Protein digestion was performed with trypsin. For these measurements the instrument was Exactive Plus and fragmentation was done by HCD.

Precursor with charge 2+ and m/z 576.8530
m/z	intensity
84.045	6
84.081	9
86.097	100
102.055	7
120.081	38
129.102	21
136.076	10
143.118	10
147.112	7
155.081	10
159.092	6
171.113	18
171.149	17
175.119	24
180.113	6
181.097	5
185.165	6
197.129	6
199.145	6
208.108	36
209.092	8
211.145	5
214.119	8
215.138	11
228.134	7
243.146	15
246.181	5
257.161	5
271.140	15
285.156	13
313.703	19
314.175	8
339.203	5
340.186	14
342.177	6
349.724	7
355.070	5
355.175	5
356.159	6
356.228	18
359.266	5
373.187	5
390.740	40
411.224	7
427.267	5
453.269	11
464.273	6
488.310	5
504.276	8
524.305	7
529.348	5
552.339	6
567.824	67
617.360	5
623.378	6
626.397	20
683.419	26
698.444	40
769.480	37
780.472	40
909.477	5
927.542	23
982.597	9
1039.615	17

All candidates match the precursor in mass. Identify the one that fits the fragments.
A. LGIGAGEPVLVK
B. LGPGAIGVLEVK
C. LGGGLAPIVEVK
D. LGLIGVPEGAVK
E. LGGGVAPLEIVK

Result: E, LGGGVAPLEIVK. Matched ions (b and y): 6 for A, 6 for B, 7 for C, 5 for D and 12 for E.

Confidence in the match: 0.99
Peak assignments:
| m/z | ion |
|---|---|
| 84.045 | imm(E-H2O) |
| 84.081 | imm(K-NH3) |
| 86.097 | imm(L/I) |
| 102.055 | imm(E) |
| 129.102 | y1-H2O |
| 143.118 | a2 |
| 147.112 | y1 |
| 171.113 | b2 |
| 214.119 | int GGV |
| 228.134 | b3 |
| 246.181 | y2 |
| 257.161 | a4 |
| 271.140 | int GGGV |
| 285.156 | b4 |
| 340.186 | int PLE |
| 349.724 | y6^2 |
| 359.266 | y3 |
| 411.224 | int APLE |
| 453.269 | int PLEI |
| 488.310 | y4 |
| 552.339 | int PLEIV |
| 698.444 | y6 |
| 769.480 | y7 |
| 982.597 | y10 |
| 1039.615 | y11 |
Likely co-fragmented peptide: QPFPGPGLAIR, charge 2, m/z 576.83; its peaks: y1 175.119, b3 373.187, y5 529.348, y6 626.397, y7 683.419, y8 780.472, y9 927.542